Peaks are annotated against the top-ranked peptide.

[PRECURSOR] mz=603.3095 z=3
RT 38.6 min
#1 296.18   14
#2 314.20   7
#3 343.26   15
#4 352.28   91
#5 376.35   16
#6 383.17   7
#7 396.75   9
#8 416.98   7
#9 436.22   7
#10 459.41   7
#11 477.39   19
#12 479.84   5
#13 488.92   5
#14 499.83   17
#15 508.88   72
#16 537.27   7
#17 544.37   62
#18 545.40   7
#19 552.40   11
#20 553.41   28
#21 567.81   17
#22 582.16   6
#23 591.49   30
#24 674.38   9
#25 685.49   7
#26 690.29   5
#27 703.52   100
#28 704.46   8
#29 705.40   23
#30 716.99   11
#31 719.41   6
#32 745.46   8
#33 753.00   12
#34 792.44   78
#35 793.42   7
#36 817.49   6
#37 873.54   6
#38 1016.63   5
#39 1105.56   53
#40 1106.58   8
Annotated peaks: {"y4": 703.52, "y4 2+": 352.28, "b5": 792.44, "y7 2+": 508.88, "b8-H2O 2+": 544.37, "b8": 1105.56, "b8 2+": 553.41, "b4": 705.40, "y2": 477.39, "y7-H2O 2+": 499.83, "y1": 376.35, "y8 2+": 552.40, "b11 2+": 716.99, "b5 2+": 396.75, "b8 isotope": 1106.58, "y4 isotope": 704.46, "y2-H2O": 459.41, "b6-H2O 2+": 436.22, "b5 isotope": 793.42, "y5 2+": 416.98, "y4-H2O": 685.49, "b7-H2O 2+": 479.84, "b7 2+": 488.92, "y7": 1016.63}
Top candidate: [TMT6plex]-DSC[Carbamidomethyl]ISPSEPETK[TMT6plex]
Chance of being right: 99%
Theoretical neutral mass: 1806.9075 Da
Error: -0.5 ppm
Explained intensity: 80%
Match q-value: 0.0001
Protein: E3 ubiquitin-protein ligase DTX3L (DTX3L, Q8TDB6)
Location: 217-228
Taxon: Homo sapiens
Residues the ladder does not order: D1-I4, P6-S7, P9-E10

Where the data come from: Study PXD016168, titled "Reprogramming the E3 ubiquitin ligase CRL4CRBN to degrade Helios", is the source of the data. Source species: Homo sapiens. Recorded for this sample: run type: fraction series; strain: Jurkat; material: cells; health: T-cell acute lymphoblastic leukemia cell line; time: 4 hours; tmt channels: vehicle (DMSO) x3, ALV1 1 µM, ALV2 1 µM; fraction: 14. The proteins underwent trypsin digestion. The instrument in this experiment was Orbitrap Fusion Lumos; ions were fragmented by CID. Fragments were measured at unit resolution, so match them within 0.5 m/z.